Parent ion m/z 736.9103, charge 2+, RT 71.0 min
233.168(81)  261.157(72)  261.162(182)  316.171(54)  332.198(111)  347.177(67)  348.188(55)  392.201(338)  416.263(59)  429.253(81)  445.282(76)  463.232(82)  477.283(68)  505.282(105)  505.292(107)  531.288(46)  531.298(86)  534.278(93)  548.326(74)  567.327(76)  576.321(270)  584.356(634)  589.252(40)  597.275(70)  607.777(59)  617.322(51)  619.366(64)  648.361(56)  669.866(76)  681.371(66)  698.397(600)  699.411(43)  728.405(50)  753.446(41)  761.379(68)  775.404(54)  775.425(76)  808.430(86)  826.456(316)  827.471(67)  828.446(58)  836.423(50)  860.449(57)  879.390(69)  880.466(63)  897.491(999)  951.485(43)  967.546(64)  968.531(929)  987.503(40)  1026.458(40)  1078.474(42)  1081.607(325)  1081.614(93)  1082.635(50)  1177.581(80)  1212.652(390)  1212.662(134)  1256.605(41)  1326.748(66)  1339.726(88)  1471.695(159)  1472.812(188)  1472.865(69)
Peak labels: 416.263: y3+ | 584.356: y5+ | 698.397: y6+ | 826.456: y7+ | 897.491: y8+ | 968.531: y9+ | 1081.614: y10+ | 1212.652: y11+ | 261.162: b2+ | 392.201: b3+ | 505.282: b4+ | 576.321: b5+ | 775.425: b7+ | 567.327: y5-NH3+ | 681.371: y6-NH3+ | 880.466: y8-NH3+ | 233.168: a2+ | 548.326: a5+ | 728.405: precursor-NH3++ | 1472.812: precursor+ | 316.171: internal MLA | 429.253: internal LMLA
Shortlist:
1. FLMLAAQNPALQR, probability 99%
Mods: none
Theoretical neutral mass: 1471.7970 Da
Precursor mass error: +6.2 ppm
Share of listed intensity explained: 65%
Backbone bonds with an ion: 8 of 12
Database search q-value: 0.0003
Stretches of unproven order: F1-L2, P9-A10, L11-R13

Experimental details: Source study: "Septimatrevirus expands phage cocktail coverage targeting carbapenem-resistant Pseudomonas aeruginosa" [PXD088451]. Protease: trypsin. The instrument in this experiment was timsTOF HT.